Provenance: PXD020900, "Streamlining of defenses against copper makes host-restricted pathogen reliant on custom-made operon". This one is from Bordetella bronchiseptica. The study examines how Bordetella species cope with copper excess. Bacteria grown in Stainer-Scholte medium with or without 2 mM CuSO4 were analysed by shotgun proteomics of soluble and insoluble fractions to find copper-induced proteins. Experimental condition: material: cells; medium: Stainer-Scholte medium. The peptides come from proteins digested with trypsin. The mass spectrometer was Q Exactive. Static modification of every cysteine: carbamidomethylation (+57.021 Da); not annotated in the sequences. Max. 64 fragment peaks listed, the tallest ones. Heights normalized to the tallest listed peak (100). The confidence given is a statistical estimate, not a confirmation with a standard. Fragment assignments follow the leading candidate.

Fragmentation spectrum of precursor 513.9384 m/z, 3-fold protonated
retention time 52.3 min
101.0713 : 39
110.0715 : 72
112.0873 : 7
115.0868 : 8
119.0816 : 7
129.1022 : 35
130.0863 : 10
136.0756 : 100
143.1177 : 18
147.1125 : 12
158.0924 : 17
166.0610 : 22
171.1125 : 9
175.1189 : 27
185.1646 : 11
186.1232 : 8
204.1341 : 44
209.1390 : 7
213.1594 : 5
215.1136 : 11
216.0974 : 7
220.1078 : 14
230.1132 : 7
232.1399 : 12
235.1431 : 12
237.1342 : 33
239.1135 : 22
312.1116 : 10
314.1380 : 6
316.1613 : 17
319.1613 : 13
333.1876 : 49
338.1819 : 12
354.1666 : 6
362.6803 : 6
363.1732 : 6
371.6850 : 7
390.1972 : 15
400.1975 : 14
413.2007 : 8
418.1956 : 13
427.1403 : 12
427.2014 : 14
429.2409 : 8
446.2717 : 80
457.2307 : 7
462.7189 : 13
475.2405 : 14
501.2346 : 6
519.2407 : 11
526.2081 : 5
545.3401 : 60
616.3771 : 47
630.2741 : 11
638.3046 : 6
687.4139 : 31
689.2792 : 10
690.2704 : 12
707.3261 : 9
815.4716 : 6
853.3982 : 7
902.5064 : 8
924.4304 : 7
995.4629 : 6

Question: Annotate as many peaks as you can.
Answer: 101.0713: immonium Q; 110.0715: immonium H; 112.0873: immonium R-NH3; 136.0756: immonium Y; 143.1177: AV-CO internal; 158.0924: y1-NH3; 171.1125: AV internal; 175.1189: y1; 185.1646: VI-CO internal; 209.1390: a2; 213.1594: VI internal; 215.1136: y2-NH3; 216.0974: SQ internal; 232.1399: y2; 237.1342: b2; 239.1135: HT internal; 316.1613: y3-NH3; 333.1876: y3; 338.1819: b3; 354.1666: b6-H2O^2; 363.1732: b6^2; 418.1956: b7-H2O^2; 427.2014: b7^2; 429.2409: y4-NH3; 446.2717: y4; 457.2307: b4-H2O; 462.7189: b8^2; 475.2405: b4; 545.3401: y5; 616.3771: y6; 638.3046: b5; 687.4139: y7; 707.3261: b6-H2O; 815.4716: y8; 853.3982: b7; 902.5064: y9; 924.4304: b8; 995.4629: b9

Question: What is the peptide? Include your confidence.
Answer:
#1 VHTHYSQAAVITGR [confident, 99%]

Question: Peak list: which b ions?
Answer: b2, b3, b4, b5, b6, b7, b8 and b9.